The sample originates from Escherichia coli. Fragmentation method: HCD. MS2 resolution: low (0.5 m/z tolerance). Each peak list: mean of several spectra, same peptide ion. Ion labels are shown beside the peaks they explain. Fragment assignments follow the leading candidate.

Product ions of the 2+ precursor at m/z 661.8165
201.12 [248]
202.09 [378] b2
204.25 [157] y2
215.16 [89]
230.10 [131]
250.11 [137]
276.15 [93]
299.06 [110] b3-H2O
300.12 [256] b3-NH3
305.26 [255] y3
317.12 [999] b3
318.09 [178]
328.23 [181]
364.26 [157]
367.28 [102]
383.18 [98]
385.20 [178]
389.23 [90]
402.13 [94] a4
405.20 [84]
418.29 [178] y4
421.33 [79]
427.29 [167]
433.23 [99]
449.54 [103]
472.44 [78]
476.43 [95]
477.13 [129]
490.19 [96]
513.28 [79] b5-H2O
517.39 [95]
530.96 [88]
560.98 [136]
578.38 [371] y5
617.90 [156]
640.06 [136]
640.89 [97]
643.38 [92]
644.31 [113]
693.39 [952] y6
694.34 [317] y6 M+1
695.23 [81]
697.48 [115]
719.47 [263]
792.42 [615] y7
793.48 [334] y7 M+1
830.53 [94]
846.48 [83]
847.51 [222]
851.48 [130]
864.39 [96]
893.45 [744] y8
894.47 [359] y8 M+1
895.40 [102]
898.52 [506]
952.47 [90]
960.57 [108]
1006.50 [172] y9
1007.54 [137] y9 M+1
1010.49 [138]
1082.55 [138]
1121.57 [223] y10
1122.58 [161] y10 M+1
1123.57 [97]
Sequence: SNDLTVN(+0.98)C(+57.02)LTGK - almost certain
Modifications: deamidation on N7 and carbamidomethylation on C8; Elemental formula: C53H91N15O22S; Theoretical neutral mass: 1321.6184 Da; Intensity explained: 54%; Bond coverage: 9 of 11; From protein: Large ribosomal subunit assembly factor BipA (bipA, P0DTT0); Position in protein: 530-541; Species: Escherichia coli; Order taken from the database: S1-N2, G11-K12